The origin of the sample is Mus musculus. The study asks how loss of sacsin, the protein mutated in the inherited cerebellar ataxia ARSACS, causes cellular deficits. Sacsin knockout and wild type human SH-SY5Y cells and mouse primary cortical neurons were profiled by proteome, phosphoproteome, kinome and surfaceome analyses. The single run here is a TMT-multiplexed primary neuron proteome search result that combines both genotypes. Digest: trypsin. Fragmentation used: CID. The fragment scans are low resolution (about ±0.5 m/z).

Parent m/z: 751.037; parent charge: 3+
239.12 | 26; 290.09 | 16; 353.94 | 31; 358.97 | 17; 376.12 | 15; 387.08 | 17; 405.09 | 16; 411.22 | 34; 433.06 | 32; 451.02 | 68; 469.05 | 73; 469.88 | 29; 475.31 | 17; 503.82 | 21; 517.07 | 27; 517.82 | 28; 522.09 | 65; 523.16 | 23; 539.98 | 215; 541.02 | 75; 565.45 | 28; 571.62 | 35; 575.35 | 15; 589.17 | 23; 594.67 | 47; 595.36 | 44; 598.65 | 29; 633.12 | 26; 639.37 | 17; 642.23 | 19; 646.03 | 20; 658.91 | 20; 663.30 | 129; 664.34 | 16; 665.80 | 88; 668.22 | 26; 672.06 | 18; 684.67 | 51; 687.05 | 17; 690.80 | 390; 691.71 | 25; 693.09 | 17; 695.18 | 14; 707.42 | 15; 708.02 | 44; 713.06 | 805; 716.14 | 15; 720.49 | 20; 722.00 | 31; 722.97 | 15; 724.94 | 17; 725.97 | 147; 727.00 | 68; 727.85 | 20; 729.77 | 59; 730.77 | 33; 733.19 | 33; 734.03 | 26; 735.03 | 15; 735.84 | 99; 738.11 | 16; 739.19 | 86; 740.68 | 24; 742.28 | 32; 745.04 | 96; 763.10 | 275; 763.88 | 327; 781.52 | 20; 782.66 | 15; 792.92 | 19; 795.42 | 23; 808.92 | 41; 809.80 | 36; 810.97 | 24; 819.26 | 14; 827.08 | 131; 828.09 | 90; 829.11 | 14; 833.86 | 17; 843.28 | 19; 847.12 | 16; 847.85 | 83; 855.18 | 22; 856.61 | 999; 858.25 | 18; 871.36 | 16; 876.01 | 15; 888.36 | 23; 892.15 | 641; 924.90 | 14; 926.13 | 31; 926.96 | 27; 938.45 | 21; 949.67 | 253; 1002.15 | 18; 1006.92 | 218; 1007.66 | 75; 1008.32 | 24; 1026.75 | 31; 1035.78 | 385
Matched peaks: y3 (353.94), y4 (469.05), y4 iso1 (469.88), y5-H2O (522.09), y5-H2O iso1 (523.16), y5 (539.98), y5 iso1 (541.02), b7++ (663.30), b8++ (713.06), y6 (725.97), y6 iso1 (727.00), precursor-H2O+++ (745.04), b9++ (763.88), y7 (827.08), y7 iso1 (828.09), b10-NH3++ or b10-H2O++ (847.85), b10++ (856.61), b11++ (892.15), y8 (926.13), b12++ (949.67), b13++ (1006.92), b14++ (1035.78)
Plausible peptides:
1. [+229.1629]-AK[+229.1629]YPDYEVTWADDGY (high, 99%)
Formula: C99[13C]8H149N19[15N]2O32 | Share of listed intensity explained: 64% | Cleavages seen: 8 of 14 | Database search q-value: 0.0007 | Source protein: 14 kDa phosphohistidine phosphatase (Phpt1, Q9DAK9) | Location: 110-124 | Order taken from the database: A1-E7